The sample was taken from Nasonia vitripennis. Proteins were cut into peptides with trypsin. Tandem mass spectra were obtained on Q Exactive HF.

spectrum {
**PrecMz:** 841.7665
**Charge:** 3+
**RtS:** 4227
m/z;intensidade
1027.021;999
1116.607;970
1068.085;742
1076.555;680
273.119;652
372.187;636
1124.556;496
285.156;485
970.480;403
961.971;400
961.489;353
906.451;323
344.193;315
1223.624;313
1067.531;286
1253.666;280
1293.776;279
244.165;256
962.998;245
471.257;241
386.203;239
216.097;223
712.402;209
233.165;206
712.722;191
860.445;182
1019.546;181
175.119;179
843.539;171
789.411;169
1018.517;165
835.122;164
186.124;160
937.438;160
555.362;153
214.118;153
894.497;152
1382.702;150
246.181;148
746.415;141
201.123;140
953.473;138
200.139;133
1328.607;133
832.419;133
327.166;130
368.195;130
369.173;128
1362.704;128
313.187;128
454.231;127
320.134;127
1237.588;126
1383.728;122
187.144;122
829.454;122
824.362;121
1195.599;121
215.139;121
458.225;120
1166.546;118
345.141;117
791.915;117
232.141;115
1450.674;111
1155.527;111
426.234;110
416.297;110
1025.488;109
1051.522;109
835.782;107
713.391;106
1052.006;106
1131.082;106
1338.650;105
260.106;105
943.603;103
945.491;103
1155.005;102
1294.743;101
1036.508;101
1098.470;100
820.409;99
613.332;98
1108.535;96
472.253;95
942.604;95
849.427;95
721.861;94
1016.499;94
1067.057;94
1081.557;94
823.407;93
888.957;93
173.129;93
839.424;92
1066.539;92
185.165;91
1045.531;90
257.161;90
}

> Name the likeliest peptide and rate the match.
SANVVIQNDSIEHPSEFTPLIGR
Estimated confidence: secure, 99%

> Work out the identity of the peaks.
m/z 1027.02: y18++
m/z 1116.61: y10
m/z 1076.56: y19++
m/z 273.12: b3
m/z 372.19: b4
m/z 1124.56: b11-NH3
m/z 285.16: int(ANV)
m/z 970.48: y17++
m/z 961.97: y17-NH3++
m/z 906.45: y16++
m/z 344.19: a4
m/z 1253.67: y11
m/z 471.26: b5
m/z 712.40: b7
m/z 1019.55: y9
m/z 175.12: y1
m/z 1018.52: y18-NH3++
m/z 186.12: int(NV-CO)
m/z 555.36: y5
m/z 214.12: int(NV)
m/z 1382.70: y12
m/z 201.12: int(SI)
m/z 313.19: int(NVV)
m/z 454.23: b5-NH3
m/z 791.92: y14++
m/z 232.14: y2
m/z 849.43: y15++
m/z 173.13: int(SI-CO)

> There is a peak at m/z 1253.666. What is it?
Ion: y11. m/z: 1253.666. Corresponds to the last 11 residues (HPSEFTPLIGR), charge 1+.

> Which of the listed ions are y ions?
y1, y2, y5, y9, y10, y11, y12, y14, y15, y16, y17, y18 and y19.

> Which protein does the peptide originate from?
Proteasome-associated protein ECM29 homolog (A0A7M7LVE9), residues 595 to 617; it is shared, with other genes numbering 1.